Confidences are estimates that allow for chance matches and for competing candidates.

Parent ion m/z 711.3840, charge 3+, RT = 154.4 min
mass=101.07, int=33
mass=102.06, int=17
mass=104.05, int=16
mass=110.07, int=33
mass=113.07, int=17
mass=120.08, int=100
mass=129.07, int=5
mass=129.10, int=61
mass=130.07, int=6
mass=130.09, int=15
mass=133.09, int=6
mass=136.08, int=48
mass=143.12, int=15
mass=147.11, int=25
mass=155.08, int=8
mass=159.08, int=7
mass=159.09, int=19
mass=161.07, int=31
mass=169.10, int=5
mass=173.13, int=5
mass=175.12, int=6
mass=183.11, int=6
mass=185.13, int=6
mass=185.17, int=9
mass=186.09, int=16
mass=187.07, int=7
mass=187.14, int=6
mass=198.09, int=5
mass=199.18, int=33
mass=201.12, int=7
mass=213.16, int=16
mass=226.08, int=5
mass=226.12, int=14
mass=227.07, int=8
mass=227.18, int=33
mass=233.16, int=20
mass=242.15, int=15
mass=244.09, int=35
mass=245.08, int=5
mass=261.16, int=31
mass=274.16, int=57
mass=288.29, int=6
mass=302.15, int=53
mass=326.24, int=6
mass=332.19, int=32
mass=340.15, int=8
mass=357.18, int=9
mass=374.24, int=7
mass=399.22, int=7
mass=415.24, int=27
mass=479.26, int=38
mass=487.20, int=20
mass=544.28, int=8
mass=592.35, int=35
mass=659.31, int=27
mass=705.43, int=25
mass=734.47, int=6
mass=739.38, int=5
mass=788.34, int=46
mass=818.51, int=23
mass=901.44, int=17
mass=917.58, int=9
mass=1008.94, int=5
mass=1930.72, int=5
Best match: (+57.02)-MLLEDELQDAVLLLFANK [medium, 70%]
Neutral mass: 2131.130 Da
Peaks accounted for:
Q immonium: 101.07
E immonium: 102.06
M immonium: 104.05
F immonium: 120.08
y1-H2O: 129.10
y1-NH3: 130.09
y1: 147.11
internal DA-CO: 159.08
a1: 161.07
internal VL-CO: 185.17
internal AN: 186.09
internal DA: 187.07
internal LL-CO: 199.18
internal VL: 213.16
internal ED-H2O: 227.07
internal LL: 227.18
internal LQ: 242.15
internal QD: 244.09
internal ED: 245.08
y2: 261.16
a2: 274.16
b2: 302.15
internal VLL: 326.24
y3: 332.19
internal LQD: 357.18
internal LLF: 374.24
internal DAVL: 399.22
b3: 415.24
y4: 479.26
internal LEDE: 487.20
b4: 544.28
y5: 592.35
b5: 659.31
y6: 705.43
b6: 788.34
y7: 818.51
b7: 901.44
y8: 917.58

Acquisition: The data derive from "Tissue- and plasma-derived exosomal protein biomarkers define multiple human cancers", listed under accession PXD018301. The study's record names Homo sapiens and Mus musculus. Conditions of this sample: strain: Pan02 (pancreatic cancer cell line); material: exosomes from cell culture supernatant; extract: sequential ultracentrifugation, tryptic digest. Digestion of the proteins employed trypsin. Fragmentation used: HCD.